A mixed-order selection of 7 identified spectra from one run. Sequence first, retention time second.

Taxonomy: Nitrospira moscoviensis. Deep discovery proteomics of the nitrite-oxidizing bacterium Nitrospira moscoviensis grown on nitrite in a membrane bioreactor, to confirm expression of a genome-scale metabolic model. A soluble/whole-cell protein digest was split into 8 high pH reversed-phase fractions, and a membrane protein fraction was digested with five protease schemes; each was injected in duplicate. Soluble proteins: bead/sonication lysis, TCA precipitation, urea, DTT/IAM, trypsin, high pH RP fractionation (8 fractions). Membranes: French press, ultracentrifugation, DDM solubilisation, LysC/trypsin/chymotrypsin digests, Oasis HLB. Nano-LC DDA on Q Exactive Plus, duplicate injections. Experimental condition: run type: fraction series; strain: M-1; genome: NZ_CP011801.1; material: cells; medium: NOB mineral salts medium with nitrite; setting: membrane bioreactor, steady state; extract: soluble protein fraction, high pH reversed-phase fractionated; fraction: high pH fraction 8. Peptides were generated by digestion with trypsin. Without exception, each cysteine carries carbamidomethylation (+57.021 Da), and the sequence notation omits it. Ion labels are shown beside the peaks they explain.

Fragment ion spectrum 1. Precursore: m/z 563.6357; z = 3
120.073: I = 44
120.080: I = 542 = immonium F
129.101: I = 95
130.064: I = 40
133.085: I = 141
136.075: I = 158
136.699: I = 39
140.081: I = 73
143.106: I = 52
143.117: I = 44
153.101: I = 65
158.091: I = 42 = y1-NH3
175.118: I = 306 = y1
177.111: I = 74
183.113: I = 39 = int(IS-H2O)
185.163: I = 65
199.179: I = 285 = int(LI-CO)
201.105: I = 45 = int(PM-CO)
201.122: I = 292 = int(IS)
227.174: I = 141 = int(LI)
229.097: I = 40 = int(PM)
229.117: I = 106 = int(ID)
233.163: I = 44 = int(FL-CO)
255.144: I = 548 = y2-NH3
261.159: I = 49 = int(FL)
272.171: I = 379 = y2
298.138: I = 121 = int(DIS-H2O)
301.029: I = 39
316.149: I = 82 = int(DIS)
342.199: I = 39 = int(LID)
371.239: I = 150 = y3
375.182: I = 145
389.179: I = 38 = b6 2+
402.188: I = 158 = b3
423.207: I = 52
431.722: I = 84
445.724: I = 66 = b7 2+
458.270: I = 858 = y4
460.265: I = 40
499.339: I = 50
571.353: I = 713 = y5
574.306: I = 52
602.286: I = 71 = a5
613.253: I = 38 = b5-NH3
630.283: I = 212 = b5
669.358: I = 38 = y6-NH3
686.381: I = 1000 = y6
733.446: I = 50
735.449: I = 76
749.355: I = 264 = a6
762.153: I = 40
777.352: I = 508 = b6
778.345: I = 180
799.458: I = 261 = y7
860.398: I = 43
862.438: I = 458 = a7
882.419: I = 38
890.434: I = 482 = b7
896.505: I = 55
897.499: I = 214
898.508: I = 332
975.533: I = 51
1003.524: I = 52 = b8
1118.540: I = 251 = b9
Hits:
1. MNRPMFLIDISVPR (0.99)
tR = 79.1 min

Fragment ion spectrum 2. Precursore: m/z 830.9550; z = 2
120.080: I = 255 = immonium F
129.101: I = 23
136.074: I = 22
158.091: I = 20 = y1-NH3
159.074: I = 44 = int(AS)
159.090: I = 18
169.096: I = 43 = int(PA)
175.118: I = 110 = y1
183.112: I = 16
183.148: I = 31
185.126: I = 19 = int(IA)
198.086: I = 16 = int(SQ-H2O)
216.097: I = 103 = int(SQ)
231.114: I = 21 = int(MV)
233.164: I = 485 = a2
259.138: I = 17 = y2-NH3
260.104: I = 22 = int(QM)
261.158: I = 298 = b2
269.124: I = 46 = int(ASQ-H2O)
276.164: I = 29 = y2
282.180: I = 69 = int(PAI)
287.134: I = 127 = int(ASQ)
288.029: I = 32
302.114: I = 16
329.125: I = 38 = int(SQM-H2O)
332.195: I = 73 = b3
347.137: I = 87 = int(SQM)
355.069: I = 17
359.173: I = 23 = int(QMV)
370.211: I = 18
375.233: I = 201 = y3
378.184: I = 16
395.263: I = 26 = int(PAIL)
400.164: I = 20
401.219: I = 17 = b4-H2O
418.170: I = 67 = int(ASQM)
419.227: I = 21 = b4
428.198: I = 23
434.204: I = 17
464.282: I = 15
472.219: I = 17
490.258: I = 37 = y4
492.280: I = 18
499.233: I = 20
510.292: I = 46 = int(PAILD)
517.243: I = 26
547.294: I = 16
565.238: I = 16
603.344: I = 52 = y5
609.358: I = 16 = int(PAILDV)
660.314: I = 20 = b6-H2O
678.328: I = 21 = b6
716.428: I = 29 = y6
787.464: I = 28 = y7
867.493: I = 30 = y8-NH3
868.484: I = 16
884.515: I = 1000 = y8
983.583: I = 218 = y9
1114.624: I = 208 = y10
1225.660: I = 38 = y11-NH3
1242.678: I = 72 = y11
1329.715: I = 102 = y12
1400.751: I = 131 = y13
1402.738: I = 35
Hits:
1. FIASQMVPAILDVTR (0.99)
tR = 94.0 min

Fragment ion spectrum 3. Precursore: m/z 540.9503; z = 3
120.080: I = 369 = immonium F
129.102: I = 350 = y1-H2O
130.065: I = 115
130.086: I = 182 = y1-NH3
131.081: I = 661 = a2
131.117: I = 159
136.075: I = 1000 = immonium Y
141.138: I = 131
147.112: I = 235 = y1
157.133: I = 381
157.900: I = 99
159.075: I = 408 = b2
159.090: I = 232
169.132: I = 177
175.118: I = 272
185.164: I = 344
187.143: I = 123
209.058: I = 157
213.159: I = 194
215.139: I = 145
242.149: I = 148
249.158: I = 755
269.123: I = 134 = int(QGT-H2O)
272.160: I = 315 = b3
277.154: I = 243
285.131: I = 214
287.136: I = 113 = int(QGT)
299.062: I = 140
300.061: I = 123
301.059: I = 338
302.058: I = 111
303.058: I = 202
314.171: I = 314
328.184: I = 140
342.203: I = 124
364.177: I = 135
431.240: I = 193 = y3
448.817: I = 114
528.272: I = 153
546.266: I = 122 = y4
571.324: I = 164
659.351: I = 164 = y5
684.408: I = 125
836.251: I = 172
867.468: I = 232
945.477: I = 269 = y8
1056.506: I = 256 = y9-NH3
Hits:
1. SAIYLQGTQLDFHK (0.99)
tR = 57.3 min

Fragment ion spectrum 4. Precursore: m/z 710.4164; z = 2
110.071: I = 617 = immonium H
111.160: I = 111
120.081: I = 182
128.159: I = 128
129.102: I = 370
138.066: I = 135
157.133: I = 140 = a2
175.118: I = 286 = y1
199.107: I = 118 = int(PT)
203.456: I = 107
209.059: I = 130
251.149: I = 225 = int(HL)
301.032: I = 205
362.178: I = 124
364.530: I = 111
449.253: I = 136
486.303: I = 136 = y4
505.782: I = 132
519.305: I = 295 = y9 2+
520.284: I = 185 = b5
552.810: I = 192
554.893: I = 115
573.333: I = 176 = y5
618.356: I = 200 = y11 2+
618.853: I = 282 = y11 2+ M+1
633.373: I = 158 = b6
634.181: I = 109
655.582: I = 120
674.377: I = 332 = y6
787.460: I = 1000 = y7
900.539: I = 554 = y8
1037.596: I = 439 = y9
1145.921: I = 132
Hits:
1. LAPTHLLTSPLTR (0.99)
tR = 51.0 min

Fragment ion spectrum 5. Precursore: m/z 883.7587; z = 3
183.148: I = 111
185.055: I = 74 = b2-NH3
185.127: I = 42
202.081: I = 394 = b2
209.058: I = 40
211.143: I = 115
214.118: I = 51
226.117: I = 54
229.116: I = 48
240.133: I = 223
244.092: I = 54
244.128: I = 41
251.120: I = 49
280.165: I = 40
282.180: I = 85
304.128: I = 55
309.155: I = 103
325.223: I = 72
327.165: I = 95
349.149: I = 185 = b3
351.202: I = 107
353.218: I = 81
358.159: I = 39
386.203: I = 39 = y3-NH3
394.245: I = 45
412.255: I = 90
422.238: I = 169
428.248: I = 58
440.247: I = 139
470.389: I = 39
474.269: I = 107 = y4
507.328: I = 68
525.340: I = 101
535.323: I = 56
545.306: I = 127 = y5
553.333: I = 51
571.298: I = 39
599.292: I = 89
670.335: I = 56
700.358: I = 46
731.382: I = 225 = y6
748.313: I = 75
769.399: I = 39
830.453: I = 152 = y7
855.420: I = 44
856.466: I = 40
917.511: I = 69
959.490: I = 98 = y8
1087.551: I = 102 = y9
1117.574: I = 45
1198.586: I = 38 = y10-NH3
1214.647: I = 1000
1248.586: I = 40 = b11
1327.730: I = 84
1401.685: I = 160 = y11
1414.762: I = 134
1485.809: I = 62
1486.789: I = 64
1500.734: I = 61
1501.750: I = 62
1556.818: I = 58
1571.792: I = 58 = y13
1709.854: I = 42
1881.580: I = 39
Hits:
1. SNFMAYNIHAVWQQEVWAAVER (0.99)
Likely also present: LPAASLPAESAITAWLR/2 at m/z 883.99, with 211.143 b2; 282.180 b3; 353.218 b4; 440.247 b5; 553.333 b6; 1214.647 y11; 1327.730 y12; 1414.762 y13; 1485.809 y14
tR = 100.2 min

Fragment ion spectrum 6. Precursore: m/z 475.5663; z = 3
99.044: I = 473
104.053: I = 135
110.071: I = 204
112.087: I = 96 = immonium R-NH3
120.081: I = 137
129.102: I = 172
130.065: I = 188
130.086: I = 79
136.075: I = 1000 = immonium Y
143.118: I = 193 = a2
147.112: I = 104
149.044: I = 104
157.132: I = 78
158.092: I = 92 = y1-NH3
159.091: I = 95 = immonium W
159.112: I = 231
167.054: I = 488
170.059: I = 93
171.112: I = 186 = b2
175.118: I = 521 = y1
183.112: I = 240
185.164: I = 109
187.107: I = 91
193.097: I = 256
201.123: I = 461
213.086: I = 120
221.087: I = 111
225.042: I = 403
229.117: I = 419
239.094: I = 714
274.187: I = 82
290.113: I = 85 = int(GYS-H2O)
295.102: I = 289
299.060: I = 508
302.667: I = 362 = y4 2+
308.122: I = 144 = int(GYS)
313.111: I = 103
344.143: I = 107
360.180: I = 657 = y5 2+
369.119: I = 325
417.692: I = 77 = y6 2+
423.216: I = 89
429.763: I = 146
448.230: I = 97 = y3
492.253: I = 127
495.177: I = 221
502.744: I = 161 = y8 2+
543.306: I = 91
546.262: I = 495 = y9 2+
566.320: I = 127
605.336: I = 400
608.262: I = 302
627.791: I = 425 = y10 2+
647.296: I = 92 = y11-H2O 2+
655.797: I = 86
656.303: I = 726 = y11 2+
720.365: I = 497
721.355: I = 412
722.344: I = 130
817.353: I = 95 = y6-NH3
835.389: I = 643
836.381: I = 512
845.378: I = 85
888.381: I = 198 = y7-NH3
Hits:
1. IGYSVADDRWSR (0.99)
tR = 44.2 min

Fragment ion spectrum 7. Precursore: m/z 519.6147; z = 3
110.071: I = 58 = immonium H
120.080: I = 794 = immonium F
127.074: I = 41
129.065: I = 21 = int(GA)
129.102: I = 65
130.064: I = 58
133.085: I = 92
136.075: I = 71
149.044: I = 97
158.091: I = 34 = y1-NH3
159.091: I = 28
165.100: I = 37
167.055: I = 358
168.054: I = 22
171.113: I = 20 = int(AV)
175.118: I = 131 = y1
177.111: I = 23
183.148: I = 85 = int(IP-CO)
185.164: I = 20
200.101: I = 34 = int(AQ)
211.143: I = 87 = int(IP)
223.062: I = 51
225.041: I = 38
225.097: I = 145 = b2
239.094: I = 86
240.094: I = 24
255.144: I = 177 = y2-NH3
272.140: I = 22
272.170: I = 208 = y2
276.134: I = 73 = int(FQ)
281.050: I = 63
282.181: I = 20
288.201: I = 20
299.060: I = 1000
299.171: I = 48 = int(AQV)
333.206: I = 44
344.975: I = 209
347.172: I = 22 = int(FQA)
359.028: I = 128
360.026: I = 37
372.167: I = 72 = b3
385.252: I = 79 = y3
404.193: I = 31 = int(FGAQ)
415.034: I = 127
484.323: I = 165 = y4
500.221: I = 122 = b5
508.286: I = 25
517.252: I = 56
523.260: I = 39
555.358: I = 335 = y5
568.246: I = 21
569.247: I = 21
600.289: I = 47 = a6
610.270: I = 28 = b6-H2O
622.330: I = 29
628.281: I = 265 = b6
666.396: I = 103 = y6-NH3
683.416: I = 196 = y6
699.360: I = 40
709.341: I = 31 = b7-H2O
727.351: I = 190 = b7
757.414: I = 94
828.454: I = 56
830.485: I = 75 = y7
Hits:
1. SHFGAQVFQAVIPR (0.99)
tR = 64.5 min